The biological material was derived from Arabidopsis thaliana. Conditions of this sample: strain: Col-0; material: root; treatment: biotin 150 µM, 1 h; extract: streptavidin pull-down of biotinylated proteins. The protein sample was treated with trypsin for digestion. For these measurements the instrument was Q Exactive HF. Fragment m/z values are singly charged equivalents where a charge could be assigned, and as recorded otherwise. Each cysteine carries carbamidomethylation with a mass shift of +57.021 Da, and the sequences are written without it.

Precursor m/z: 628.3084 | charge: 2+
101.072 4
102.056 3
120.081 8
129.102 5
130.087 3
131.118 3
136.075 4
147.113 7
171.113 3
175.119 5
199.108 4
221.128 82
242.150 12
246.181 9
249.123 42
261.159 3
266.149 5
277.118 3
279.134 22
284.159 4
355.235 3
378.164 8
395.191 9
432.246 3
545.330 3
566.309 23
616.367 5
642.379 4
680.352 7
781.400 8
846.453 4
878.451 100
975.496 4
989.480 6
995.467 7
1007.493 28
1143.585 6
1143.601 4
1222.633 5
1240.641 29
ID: TFEPTNPFFR
Assignment confidence: very high
PTMs: none; Mass error: -0.9 ppm; Bonds covered: 6 of 9; Order not fixed by the main ion series: T1-F2, P7-F9
Assignments: 102.056 = Imm-E; 120.081 = Imm-F; 171.113 = int PT-CO; 175.119 = y(1); 199.108 = int PT; 221.128 = a(2); 249.123 = b(2); 277.118 = int FE; 378.164 = b(3); 566.309 = y(4); 680.352 = y(5); 781.400 = y(6); 878.451 = y(7); 989.480 = y(8)-H2O; 1007.493 = y(8)